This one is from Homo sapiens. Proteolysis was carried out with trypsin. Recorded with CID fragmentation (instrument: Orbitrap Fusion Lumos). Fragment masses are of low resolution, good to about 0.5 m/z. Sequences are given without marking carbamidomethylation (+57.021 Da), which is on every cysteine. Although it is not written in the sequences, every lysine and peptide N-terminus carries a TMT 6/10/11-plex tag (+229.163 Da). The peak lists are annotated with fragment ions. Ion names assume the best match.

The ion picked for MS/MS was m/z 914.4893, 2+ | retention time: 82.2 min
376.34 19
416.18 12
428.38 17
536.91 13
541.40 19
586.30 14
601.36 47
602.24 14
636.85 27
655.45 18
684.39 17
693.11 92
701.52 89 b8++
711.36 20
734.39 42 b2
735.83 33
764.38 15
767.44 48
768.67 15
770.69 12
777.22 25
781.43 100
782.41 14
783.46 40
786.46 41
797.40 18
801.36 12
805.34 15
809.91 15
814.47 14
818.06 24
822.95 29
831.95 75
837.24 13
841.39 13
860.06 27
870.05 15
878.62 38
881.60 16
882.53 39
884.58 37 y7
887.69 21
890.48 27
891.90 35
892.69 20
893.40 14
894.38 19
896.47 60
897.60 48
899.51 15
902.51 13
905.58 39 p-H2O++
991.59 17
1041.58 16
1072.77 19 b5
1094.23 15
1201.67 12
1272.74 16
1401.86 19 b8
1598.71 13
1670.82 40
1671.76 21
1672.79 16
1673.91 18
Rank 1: FKPLQEAECTF
Chance of being right: 99%
Modified residues: only the fixed ones
Formula: C78[13C]8H132N16[15N]2O23S
Calculated monoisotopic mass: 1826.9643 Da
Mass error: -0.1 ppm
Explained intensity: 14%
Bonds covered: 4 of 10
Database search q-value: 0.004
Protein match: Trefoil factor 3 (TFF3, Q07654)
Position in protein: 70-80
Measured neutral mass: 1826.964 Da
Termini: one end was not made by the enzyme